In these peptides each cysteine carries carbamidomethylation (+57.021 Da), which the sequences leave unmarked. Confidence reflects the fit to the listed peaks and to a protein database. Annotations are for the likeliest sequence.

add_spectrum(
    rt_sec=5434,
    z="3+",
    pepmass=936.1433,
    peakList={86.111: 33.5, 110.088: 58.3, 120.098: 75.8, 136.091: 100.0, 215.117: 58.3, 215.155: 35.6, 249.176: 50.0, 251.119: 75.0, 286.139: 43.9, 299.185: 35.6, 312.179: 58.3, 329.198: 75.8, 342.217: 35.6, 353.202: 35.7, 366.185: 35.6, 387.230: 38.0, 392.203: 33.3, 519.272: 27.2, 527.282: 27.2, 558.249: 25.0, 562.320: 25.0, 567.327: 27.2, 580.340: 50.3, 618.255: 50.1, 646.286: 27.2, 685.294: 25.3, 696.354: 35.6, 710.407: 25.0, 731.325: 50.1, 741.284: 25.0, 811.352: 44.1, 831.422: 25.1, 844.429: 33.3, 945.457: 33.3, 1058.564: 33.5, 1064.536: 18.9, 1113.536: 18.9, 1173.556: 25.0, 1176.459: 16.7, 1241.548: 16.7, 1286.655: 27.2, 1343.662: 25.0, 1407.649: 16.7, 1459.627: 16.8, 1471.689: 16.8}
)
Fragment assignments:
mz,ion
215.12,y2-17
286.14,int. GLD
329.20,y3
366.19,y6^2
618.26,y5
731.33,y6
811.35,b7
844.43,y7
945.46,y8
1058.56,y9
1173.56,y10
1286.66,y11
1343.66,y12
1471.69,y13
Plausible peptides:
1. LYDYAQGILNALQGLDLTIICEPGR, probable
Formula: C125H200N32O39S | Precursor mass error: -10.3 ppm | Backbone bonds with an ion: 11 of 24 | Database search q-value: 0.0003 | Precursor neutral mass: 2805.408 Da | Stretches of unproven order: L1-G7, I8-L12, C21-E22, P23-R25

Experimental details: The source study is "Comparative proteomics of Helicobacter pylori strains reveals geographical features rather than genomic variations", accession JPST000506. Sample details: organism: Helicobacter pylori. Proteins were cut into peptides with trypsin.